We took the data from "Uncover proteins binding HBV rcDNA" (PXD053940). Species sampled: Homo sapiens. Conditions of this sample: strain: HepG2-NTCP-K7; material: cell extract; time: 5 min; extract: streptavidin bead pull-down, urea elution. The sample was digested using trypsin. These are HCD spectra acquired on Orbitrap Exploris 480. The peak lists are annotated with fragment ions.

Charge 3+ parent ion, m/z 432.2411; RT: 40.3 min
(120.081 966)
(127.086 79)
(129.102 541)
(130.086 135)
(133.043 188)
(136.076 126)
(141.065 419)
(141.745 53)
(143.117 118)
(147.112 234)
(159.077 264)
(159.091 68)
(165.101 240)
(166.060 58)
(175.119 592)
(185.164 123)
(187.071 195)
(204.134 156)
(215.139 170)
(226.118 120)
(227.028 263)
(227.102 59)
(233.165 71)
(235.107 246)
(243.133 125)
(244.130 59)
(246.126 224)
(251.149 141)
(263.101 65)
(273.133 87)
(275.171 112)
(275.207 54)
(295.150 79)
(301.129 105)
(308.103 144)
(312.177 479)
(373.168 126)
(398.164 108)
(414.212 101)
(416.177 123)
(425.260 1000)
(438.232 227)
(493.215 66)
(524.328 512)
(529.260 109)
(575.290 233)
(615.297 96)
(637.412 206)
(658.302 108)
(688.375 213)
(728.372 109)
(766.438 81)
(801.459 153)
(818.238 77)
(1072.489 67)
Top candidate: no confident match